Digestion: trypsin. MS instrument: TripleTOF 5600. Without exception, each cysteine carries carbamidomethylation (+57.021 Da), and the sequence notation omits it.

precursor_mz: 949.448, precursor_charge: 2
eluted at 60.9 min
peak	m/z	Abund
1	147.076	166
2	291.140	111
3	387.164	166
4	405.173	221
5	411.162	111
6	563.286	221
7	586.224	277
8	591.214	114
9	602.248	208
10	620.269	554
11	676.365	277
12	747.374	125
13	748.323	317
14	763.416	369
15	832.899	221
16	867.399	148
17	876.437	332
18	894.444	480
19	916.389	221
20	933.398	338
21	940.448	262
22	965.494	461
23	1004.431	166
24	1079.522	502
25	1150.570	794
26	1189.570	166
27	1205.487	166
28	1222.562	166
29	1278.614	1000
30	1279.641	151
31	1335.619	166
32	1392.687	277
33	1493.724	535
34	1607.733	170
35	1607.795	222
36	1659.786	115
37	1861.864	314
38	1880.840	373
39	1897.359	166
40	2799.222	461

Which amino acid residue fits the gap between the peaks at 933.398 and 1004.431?
Observed 71.033, residue mass 71.037, matched to alanine (A).

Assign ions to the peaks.
mz,ion
147.076,y1
405.173,y4
620.269,y6
748.323,y8
933.398,y10
1004.431,y11
1335.619,y14
1659.786,y18
563.286,b6
676.365,b7
763.416,b8
894.444,b9
965.494,b10
1079.522,b11
1150.570,b12
1278.614,b14
1392.687,b15
1493.724,b16
747.374,b16^2
1607.733,b17
832.899,b18^2
387.164,y4-18
602.248,y6-18
916.389,y10-17
1205.487,y13-17
876.437,b9-18
1189.570,b13-18
867.399,b19-18^2
940.448,precursor-18^2

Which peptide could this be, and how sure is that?
HTGPGILSMANAGANTNGSQ [99%]

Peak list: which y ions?
y1, y4, y6, y8, y10, y11, y14 and y18.

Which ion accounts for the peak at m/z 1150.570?
The peak at m/z 1150.570 is b12: the first 12 residues (HTGPGILSMANA), charge 1+.

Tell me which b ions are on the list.
b6, b7, b8, b9, b10, b11, b12, b14, b15, b16, b17 and b18.

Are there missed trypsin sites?
The peptide contains none.